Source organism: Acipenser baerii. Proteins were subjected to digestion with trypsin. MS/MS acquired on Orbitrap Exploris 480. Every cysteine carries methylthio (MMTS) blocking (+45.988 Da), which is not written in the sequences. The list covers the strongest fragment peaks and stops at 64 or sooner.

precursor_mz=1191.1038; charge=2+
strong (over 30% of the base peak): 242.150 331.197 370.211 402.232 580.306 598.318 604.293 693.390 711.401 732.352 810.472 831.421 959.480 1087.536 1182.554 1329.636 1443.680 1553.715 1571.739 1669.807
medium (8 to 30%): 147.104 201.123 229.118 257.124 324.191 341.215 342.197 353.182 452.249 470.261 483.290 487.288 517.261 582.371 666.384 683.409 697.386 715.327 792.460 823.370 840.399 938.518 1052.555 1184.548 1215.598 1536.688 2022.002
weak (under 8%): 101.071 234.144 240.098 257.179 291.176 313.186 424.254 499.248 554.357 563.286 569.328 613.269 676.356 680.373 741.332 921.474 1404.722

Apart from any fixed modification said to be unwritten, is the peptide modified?
No, none.

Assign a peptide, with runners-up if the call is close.
EVLQQLVQNNQQQVQSDAPSK (0.99)

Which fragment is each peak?
1571.74 -> y14; 331.20 -> y3; 1443.68 -> y13; 732.35 -> y7; 604.29 -> y6; 711.40 -> b6; 1553.72 -> y14-18; 831.42 -> y8; 693.39 -> b6-18; 402.23 -> y4; 598.32 -> b5; 1329.64 -> y12; 959.48 -> y9; 580.31 -> b5-18; 810.47 -> b7; 1087.54 -> y10; 370.21 -> internal LQQ; 242.15 -> internal LQ; 470.26 -> b4; 452.25 -> b4-18; 1215.60 -> y11; 715.33 -> y7-17; 229.12 -> b2; 257.12 -> internal QQ; 517.26 -> y5; 341.22 -> internal VLQ; 324.19 -> b3-18; 792.46 -> b7-18; 2022.00 -> y18-18; 683.41 -> a6; 483.29 -> internal LQQL; 201.12 -> a2; 234.14 -> y2; 1404.72 -> b12-18; 313.19 -> y3-18; 101.07 -> imm(Q); 499.25 -> y5-18

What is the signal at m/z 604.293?
mz=604.293; ion=y6; description=the last 6 residues (SDAPSK), charge 1+

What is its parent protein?
Vitellogenin (EOD39_13742, A0A662YPA3, Acipenser ruthenus), residues 270 to 290.